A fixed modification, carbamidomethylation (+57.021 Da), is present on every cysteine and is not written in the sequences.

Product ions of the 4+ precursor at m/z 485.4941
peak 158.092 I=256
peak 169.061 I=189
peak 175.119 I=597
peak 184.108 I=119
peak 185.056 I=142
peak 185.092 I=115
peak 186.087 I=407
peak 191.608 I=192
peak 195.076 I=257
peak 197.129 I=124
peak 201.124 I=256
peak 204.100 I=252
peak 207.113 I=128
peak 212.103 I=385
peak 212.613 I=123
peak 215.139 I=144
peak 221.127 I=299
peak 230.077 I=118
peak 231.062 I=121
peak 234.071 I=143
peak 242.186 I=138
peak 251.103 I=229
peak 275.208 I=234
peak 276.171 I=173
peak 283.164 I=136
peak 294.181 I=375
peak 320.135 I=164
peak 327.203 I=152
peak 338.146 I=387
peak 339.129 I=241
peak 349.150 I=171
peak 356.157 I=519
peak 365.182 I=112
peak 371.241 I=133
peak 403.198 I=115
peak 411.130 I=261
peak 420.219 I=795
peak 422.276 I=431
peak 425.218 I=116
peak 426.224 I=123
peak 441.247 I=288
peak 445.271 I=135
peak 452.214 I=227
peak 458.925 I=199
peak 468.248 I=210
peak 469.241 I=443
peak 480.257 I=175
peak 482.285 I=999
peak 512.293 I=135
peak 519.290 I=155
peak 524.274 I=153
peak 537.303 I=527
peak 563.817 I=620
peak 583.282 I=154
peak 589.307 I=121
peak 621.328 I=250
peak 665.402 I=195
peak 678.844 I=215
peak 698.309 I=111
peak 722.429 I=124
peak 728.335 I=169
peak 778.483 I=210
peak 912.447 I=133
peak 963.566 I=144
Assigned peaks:
m/z 275.208: y2 +KK
m/z 422.276: y3 +F
m/z 537.303: y4 +N[+0.9840]
m/z 665.402: y5 +K
m/z 778.483: y6 +L
m/z 963.566: y8 +GQ
m/z 482.285: y8^2
m/z 563.817: y9^2 +Y
m/z 621.328: y10^2 +D
m/z 678.844: y11^2 +D
m/z 212.103: b2 +NP
m/z 356.157: b4 +SG
m/z 469.241: b5 +I
m/z 583.282: b6 +N
m/z 698.309: b7 +D
m/z 519.290: y4-H2O
m/z 195.076: b2-NH3
m/z 338.146: b4-H2O
m/z 339.129: b4-NH3
m/z 452.214: b5-NH3
m/z 184.108: a2
m/z 441.247: a5
m/z 158.092: int(GQ-CO)
m/z 185.092: int(PS)
m/z 186.087: int(GQ)
m/z 230.077: int(ND)
m/z 231.062: int(DD)
m/z 242.186: int(LK)
m/z 276.171: int(FK)
m/z 349.150: int(YGQ)
Proposed peptide: NPSGINDDYGQLKN[+0.9840]FKK (98%)
Theoretical neutral mass: 1937.9483 Da; Precursor mass error: -0.5 ppm; Explained intensity: 56%; Cleavages seen: 12 of 16; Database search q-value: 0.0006; From protein: Nibrin (NBN, O60934); Residues: 671-687; Precursor neutral mass: 1937.947 Da; Order not fixed by the main ion series: N1-P2, S3-G4, G10-Q11

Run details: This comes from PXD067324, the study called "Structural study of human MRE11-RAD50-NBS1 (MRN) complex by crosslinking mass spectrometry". Organism(s): Homo sapiens. Sample conditions: material: purified recombinant MRN complex with ATM and DNA; strain: Expi293F (expression host); treatment: BS3 crosslinking with 80 bp dsDNA, ATP and ATM; extract: in-gel trypsin digest. The sample was digested using trypsin. The instrument was Orbitrap Exploris 480. Fragments with a clear isotope pattern were recalculated as singly charged ions.